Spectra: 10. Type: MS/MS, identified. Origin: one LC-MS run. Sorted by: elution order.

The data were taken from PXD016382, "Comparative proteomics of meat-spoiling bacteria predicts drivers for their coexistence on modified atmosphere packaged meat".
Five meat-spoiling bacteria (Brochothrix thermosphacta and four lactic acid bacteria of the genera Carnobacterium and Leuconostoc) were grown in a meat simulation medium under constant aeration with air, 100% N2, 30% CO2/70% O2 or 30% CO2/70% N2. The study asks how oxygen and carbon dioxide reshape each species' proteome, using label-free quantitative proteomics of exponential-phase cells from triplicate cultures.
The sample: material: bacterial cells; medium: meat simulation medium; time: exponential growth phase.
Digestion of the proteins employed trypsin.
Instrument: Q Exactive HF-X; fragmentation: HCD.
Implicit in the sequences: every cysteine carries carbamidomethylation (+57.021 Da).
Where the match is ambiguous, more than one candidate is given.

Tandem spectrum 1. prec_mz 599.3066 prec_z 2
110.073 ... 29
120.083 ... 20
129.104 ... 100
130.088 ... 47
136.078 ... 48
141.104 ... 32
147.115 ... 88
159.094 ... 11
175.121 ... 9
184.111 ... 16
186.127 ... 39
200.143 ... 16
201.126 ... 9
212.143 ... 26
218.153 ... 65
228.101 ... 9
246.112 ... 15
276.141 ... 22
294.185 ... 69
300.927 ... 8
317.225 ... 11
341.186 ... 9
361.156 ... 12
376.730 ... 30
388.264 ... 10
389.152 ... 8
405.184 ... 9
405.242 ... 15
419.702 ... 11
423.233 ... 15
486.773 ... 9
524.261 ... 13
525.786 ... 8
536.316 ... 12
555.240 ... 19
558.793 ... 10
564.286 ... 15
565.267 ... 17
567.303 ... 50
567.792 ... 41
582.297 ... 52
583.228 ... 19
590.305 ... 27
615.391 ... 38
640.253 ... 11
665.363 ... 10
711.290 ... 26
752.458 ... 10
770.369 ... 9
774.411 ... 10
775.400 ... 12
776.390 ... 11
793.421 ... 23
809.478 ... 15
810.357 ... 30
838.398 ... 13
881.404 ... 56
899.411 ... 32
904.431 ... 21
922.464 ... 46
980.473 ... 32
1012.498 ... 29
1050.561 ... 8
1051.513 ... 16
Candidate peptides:
#1 M(ox)KEQEIEFK, probability 99%
Peak identities:
| m/z | ion |
|---|---|
| 120.083 | imm. F |
| 129.104 | y1-H2O |
| 130.088 | y1-NH3 |
| 147.115 | y1 |
| 212.143 | b2-CH4SO |
| 276.141 | b2 |
| 294.185 | y2 |
| 341.186 | b3-CH4SO |
| 405.184 | b3 |
| 423.233 | y3 |
| 525.786 | y8²⁺ |
| 536.316 | y4 |
| 567.303 | prec-CH4SO²⁺ |
| 665.363 | y5 |
| 776.390 | y6-NH3 |
| 793.421 | y6 |
| 922.464 | y7 |
| 1050.561 | y8 |

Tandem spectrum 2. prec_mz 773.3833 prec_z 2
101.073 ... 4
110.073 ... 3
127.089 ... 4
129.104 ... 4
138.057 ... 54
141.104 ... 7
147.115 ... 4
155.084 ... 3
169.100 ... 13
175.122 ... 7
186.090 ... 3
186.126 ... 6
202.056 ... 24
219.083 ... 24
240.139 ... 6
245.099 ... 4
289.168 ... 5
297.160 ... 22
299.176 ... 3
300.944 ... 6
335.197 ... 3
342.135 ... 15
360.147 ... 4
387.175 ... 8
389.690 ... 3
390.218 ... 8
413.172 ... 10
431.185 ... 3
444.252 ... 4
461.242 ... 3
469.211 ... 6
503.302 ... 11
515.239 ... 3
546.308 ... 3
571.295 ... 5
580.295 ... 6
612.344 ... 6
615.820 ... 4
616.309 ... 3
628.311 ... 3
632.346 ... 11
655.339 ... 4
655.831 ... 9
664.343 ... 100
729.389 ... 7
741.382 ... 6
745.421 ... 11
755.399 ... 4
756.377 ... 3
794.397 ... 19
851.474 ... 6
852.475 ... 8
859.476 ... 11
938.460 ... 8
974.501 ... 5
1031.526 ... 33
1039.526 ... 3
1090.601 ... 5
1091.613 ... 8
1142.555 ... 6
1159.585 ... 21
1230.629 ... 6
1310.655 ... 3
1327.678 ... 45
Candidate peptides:
#1 AM(ox)PAQGDNLELTNR, probability 99%
Peak identities:
| m/z | ion |
|---|---|
| 101.073 | imm. Q |
| 141.104 | int PA-CO |
| 155.084 | b2-CH4SO |
| 169.100 | int PA |
| 175.122 | y1 |
| 186.090 | int QG |
| 219.083 | b2 |
| 245.099 | int M(ox)P |
| 289.168 | y2 |
| 297.160 | int PAQ |
| 387.175 | b4 |
| 390.218 | y3 |
| 469.211 | int PAQGD |
| 503.302 | y4 |
| 515.239 | b5 |
| 571.295 | y10-H2O²⁺ |
| 580.295 | y10²⁺ |
| 615.820 | y11²⁺ |
| 632.346 | y5 |
| 655.339 | y12-H2O²⁺ |
| 655.831 | y12-NH3²⁺ |
| 664.343 | y12²⁺ |
| 741.382 | prec-CH4SO²⁺ |
| 859.476 | y7 |
| 974.501 | y8 |
| 1031.526 | y9 |
| 1142.555 | y10-NH3 |
| 1159.585 | y10 |
| 1230.629 | y11 |
| 1310.655 | y12-NH3 |
| 1327.678 | y12 |

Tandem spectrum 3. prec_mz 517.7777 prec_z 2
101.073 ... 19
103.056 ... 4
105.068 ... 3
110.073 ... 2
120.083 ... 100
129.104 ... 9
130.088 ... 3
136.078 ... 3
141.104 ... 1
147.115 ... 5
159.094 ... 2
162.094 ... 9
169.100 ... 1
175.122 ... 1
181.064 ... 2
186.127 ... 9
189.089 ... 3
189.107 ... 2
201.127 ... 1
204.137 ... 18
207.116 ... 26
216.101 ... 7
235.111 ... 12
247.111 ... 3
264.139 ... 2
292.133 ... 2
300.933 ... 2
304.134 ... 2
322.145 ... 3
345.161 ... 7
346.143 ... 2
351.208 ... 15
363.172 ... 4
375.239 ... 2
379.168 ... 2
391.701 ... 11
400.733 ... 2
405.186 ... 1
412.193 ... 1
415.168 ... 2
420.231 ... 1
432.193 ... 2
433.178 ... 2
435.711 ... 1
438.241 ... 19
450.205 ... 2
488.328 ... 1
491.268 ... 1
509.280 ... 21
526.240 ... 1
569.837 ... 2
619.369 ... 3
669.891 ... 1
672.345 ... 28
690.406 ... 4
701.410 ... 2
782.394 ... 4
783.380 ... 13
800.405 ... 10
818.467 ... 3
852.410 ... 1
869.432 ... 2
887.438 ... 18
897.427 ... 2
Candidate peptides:
#1 SEQAMILSR, probability 90%
Peak identities:
| m/z | ion |
|---|---|
| 101.073 | imm. Q |
| 175.122 | y1 |
| 189.089 | a2 |
| 375.239 | y3 |
| 400.733 | y7-H2O²⁺ |
| 488.328 | y4 |
| 619.369 | y5 |
| 690.406 | y6 |
| 818.467 | y7 |

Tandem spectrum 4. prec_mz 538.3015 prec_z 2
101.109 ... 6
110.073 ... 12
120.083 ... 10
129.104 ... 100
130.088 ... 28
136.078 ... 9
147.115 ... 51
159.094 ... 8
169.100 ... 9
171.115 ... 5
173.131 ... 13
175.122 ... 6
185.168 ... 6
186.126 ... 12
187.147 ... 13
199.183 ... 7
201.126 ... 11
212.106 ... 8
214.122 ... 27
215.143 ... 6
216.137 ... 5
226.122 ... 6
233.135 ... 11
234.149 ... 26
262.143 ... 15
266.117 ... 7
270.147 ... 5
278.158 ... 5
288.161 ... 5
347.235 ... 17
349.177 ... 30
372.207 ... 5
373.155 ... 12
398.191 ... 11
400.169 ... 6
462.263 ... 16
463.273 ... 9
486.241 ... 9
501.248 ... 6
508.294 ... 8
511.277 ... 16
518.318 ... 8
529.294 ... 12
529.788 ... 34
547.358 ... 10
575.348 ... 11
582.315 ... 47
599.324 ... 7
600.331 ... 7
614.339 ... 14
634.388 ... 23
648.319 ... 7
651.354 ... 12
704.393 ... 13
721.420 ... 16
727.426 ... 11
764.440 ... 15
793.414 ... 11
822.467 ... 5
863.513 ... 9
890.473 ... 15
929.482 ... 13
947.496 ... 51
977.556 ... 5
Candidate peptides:
#1 KGWEIISDK, probability 99%
Peak identities:
| m/z | ion |
|---|---|
| 101.109 | a1 |
| 129.104 | y1-H2O |
| 130.088 | y1-NH3 |
| 147.115 | y1 |
| 159.094 | imm. W |
| 169.100 | b2-NH3 |
| 186.126 | b2 |
| 262.143 | y2 |
| 349.177 | y3 |
| 372.207 | b3 |
| 373.155 | int GWE |
| 462.263 | y4 |
| 486.241 | int GWEI |
| 501.248 | b4 |
| 529.294 | prec-H2O²⁺ |
| 529.788 | prec-NH3²⁺ |
| 575.348 | y5 |
| 614.339 | b5 |
| 704.393 | y6 |
| 727.426 | b6 |
| 890.473 | y7 |
| 929.482 | b8 |
| 947.496 | y8 |
Another precursor seems to contribute: M(ox)IHLAPNTSSSIISK [z=3] - y2 234.149, y3 347.235, b3 398.191, b4 511.277, b5 582.315, y6 634.388, y7 721.420, b7 793.414, y8 822.467

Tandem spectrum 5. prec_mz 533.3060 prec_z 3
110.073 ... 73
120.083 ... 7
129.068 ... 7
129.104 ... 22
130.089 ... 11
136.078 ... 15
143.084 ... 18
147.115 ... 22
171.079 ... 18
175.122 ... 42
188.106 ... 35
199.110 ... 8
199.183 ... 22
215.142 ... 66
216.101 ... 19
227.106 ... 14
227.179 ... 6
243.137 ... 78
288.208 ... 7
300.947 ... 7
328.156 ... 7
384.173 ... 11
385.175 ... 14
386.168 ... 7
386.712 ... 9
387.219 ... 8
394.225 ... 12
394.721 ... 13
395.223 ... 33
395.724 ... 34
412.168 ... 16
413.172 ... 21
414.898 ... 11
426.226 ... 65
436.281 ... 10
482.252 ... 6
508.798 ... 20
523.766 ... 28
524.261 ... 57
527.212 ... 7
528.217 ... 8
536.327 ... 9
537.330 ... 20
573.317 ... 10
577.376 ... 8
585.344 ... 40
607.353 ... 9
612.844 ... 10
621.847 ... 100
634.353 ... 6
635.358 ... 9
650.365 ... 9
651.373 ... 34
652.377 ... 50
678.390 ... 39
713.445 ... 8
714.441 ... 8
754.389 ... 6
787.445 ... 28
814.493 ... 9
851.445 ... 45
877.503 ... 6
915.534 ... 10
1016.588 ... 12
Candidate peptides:
#1 LELPETTTKPVVDR, probability 99%
Peak identities:
| m/z | ion |
|---|---|
| 175.122 | y1 |
| 215.142 | a2 |
| 243.137 | b2 |
| 328.156 | int PET |
| 414.898 | y11³⁺ |
| 508.798 | y9²⁺ |
| 573.317 | y10²⁺ |
| 585.344 | y5 |
| 612.844 | y11-H2O²⁺ |
| 621.847 | y11²⁺ |
| 678.390 | y12²⁺ |
| 713.445 | y6 |
| 814.493 | y7 |
| 915.534 | y8 |
| 1016.588 | y9 |

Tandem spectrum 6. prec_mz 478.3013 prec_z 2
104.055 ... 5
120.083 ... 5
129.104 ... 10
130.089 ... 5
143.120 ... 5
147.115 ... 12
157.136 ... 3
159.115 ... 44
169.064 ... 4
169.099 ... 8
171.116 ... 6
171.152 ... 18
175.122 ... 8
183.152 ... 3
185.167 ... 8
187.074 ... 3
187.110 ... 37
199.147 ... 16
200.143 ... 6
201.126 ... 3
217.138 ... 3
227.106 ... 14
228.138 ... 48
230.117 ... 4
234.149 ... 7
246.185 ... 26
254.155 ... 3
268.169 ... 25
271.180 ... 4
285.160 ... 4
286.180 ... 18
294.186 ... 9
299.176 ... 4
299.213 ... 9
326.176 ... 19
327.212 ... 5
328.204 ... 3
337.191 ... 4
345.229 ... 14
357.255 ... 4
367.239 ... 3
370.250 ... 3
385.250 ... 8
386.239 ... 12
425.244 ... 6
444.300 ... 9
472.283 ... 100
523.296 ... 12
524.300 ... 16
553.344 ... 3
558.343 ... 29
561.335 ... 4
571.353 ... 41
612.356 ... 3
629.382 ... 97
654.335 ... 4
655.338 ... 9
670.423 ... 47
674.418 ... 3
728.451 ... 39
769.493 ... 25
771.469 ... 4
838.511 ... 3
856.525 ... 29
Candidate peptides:
#1 VSVVVPEVK, probability 99%
Peak identities:
| m/z | ion |
|---|---|
| 129.104 | y1-H2O |
| 130.089 | y1-NH3 |
| 147.115 | y1 |
| 159.115 | a2 |
| 169.099 | b2-H2O |
| 171.152 | int VV-CO |
| 187.110 | b2 |
| 199.147 | int VV |
| 227.106 | int PE |
| 246.185 | y2 |
| 268.169 | b3-H2O |
| 286.180 | b3 |
| 326.176 | int VPE |
| 357.255 | a4 |
| 367.239 | b4-H2O |
| 385.250 | b4 |
| 425.244 | int VVPE |
| 472.283 | y4 |
| 553.344 | y5-H2O |
| 571.353 | y5 |
| 670.423 | y6 |
| 769.493 | y7 |
| 838.511 | y8-H2O |
| 856.525 | y8 |
Another precursor seems to contribute: GGLVANVGIR [z=2] - y1 175.122, b3 228.138, y3 345.229, y4 444.300, y5 558.343, y6 629.382, y7 728.451

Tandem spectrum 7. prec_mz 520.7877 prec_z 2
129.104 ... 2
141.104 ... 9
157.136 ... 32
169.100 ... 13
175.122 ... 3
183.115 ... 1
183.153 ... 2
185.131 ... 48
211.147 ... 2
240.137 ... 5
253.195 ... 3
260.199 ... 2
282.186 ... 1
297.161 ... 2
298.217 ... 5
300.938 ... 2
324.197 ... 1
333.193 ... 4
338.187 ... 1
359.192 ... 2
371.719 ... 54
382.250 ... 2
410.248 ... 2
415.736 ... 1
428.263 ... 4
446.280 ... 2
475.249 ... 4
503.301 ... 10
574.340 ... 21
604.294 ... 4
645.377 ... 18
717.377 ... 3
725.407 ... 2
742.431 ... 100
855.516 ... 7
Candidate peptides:
#1 (pyro)-QVILEHYR, probability 90%
Peak identities:
| m/z | ion |
|---|---|
| 175.122 | y1 |
| 183.115 | a2 |
| 324.197 | b3 |
| 338.187 | y2 |
| 359.192 | y5²⁺ |
| 415.736 | y6²⁺ |
| 475.249 | y3 |
| 604.294 | y4 |
| 717.377 | y5 |
Another precursor seems to contribute: AIIPAAGLGTR [z=2] - b2 185.131, b3 298.217, y3 333.193, y4 446.280, y5 503.301, y6 574.340, y7 645.377, y8 742.431, y9 855.516

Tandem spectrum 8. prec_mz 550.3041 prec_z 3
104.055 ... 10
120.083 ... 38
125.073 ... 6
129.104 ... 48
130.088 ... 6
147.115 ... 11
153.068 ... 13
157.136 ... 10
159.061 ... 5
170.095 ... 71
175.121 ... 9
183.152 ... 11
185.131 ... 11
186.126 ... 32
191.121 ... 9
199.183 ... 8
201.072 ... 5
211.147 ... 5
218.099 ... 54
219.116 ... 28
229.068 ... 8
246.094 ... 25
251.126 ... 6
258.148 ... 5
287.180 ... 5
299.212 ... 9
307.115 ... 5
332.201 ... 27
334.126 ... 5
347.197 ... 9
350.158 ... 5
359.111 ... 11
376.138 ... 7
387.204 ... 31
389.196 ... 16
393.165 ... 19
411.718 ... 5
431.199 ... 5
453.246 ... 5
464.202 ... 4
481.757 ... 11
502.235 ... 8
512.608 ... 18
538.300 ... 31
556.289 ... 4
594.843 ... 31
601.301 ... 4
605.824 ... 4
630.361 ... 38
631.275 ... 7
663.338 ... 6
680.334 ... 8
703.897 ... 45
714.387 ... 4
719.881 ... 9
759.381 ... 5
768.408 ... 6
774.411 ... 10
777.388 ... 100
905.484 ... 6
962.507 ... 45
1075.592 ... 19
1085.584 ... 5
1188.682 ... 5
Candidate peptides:
#1 LPLDVHLM(ox)IVDPDR, probability 90%
Peak identities:
| m/z | ion |
|---|---|
| 104.055 | imm. M |
| 175.121 | y1 |
| 183.152 | a2 |
| 211.147 | b2 |
| 387.204 | y3 |
| 502.235 | y4 |
| 512.608 | y13³⁺ |
| 556.289 | y9²⁺ |
| 601.301 | y5 |
| 605.824 | y10²⁺ |
| 663.338 | y11²⁺ |
| 714.387 | y6 |
| 719.881 | y12²⁺ |
| 768.408 | y13²⁺ |

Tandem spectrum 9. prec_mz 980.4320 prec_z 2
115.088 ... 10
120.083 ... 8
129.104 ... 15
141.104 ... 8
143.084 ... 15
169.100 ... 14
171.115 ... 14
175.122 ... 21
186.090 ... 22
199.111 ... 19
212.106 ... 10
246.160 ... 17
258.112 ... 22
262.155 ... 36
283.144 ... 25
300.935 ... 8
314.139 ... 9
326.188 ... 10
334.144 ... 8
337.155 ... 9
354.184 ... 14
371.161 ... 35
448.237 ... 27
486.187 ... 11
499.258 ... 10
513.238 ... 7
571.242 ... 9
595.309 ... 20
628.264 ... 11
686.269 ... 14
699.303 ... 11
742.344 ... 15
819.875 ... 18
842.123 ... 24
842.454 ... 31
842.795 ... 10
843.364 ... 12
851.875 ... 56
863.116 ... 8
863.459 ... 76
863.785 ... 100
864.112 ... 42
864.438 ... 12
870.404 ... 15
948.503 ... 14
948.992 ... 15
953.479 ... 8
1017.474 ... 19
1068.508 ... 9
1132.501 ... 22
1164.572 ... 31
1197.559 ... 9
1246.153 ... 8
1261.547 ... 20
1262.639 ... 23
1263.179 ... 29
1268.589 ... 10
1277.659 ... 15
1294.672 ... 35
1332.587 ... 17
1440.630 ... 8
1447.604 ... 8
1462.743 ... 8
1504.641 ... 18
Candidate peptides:
#1 AADPTGDAEDFQM(ox)FWSR, probability 99%
Peak identities:
| m/z | ion |
|---|---|
| 115.088 | a2 |
| 120.083 | imm. F |
| 143.084 | b2 |
| 175.122 | y1 |
| 258.112 | b3 |
| 262.155 | y2 |
| 314.139 | int DPT |
| 337.155 | b4-H2O |
| 371.161 | int DPTG |
| 448.237 | y3 |
| 513.238 | b6 |
| 571.242 | int PTGDAE |
| 595.309 | y4 |
| 628.264 | b7 |
| 699.303 | b8 |
| 742.344 | y5 |
| 819.875 | y14-CH4SO²⁺ |
| 843.364 | y14-NH3²⁺ |
| 851.875 | y14²⁺ |
| 870.404 | y6 |
| 953.479 | y7-CH4SO |
| 1017.474 | y7 |
| 1068.508 | y8-CH4SO |
| 1132.501 | y8 |
| 1261.547 | y9 |
| 1268.589 | y10-CH4SO |
| 1332.587 | y10 |
| 1440.630 | y12-CH4SO |
| 1447.604 | y11 |
| 1504.641 | y12 |

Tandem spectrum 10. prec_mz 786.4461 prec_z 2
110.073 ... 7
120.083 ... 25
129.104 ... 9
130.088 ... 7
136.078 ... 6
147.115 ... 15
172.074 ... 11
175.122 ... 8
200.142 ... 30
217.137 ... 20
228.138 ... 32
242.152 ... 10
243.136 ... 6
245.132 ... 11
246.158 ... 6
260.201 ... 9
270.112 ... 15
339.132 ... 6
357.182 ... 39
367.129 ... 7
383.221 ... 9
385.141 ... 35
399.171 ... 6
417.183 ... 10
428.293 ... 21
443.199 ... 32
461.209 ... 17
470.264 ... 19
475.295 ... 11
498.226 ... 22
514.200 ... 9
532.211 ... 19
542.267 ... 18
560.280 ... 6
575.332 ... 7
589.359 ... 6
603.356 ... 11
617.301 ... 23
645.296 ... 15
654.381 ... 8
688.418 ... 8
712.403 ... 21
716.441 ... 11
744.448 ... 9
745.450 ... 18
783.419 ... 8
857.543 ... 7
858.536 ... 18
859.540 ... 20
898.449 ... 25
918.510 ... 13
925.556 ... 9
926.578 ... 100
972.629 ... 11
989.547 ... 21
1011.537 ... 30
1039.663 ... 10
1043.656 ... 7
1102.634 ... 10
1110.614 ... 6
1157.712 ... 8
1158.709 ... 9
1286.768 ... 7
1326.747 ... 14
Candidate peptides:
#1 NIELIATEIM(ox)PAIK, probability 90%
Peak identities:
| m/z | ion |
|---|---|
| 129.104 | y1-H2O |
| 130.088 | y1-NH3 |
| 147.115 | y1 |
| 200.142 | a2 |
| 228.138 | b2 |
| 260.201 | y2 |
| 357.182 | b3 |
| 428.293 | y4 |
| 470.264 | b4 |
| 575.332 | y5 |
| 688.418 | y6 |
| 918.510 | y8 |
| 989.547 | y9 |
| 1102.634 | y10 |
| 1326.747 | y12-H2O |